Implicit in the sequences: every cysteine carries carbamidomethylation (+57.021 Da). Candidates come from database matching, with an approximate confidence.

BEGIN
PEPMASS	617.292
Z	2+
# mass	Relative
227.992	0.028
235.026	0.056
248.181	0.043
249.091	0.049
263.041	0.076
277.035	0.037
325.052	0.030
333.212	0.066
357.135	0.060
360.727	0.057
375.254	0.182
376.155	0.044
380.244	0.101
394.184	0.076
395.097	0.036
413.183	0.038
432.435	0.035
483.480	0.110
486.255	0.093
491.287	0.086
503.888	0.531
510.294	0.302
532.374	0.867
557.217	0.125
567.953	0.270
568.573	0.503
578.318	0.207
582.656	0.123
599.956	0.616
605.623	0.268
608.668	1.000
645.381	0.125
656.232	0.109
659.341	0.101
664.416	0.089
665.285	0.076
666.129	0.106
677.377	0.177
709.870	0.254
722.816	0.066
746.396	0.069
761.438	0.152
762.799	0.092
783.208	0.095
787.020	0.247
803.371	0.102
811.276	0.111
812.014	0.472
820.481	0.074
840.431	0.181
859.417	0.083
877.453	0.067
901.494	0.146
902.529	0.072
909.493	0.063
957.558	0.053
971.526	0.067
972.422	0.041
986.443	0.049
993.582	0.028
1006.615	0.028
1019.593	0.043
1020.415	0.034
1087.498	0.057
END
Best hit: DFMYVSQDPK[+4.0251]
How sure: 90%
Modified residues: a SILAC label on K10 | Matched intensity: 7% | Neutral mass: 1232.569 Da
Fragment matches:
- 491.287: y4
- 578.318: y5
- 677.377: y6
- 486.255: y8(2+)
- 557.217: b4

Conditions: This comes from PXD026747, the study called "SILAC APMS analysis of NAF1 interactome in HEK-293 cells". The sample was sourced from Homo sapiens. Conditions of this sample: strain: Flp-In T-REx 293; material: cells; time: 3 h induction. The digesting enzyme was trypsin. The mass spectrometer was LTQ Orbitrap Elite. These are deconvoluted peaks, so an ion of higher charge, the precursor included, can appear at its 1+ m/z.